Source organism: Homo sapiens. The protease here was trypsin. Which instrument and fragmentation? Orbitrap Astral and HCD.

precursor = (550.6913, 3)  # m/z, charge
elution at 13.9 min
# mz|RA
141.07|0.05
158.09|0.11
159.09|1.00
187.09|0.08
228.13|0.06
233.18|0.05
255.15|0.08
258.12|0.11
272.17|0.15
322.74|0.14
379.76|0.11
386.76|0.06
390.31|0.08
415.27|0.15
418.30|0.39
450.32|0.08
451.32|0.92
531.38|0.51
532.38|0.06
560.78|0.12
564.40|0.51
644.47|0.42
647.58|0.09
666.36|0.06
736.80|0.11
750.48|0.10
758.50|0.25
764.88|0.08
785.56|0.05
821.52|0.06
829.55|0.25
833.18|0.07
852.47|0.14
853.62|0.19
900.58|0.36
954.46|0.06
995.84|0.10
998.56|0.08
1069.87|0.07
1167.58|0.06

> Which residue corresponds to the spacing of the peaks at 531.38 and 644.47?
Spacing 113.09 -> leucine or isoleucine (L/I), residue mass 113.08.

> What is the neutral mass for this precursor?
The calculation (m/z − 1.00728) × 3 returns 1649.052 Da.

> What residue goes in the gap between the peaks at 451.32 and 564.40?
gap=113.08; residue=leucine or isoleucine (L/I); residue mass=113.08

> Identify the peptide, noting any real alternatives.
(tmtpro)-ILLNAAWLK(tmtpro)
Assignment confidence: very high

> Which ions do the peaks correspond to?
imm. W	159.09
int. LN	228.13
int. AW	258.12
a1	390.31
b1	418.30
y1	451.32
b2	531.38
y2	564.40
b3	644.47
y3	750.48
b4	758.50
y4	821.52
b5	829.55
b6	900.58

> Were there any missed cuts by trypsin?
No missed sites.

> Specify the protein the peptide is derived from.
Puromycin-sensitive aminopeptidase (NPEPPS, P55786), residues 891 to 899.

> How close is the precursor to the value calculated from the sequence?
Computed m/z 550.6915, giving -0.3 ppm error.

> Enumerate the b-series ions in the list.
b1, b2, b3, b4, b5 and b6.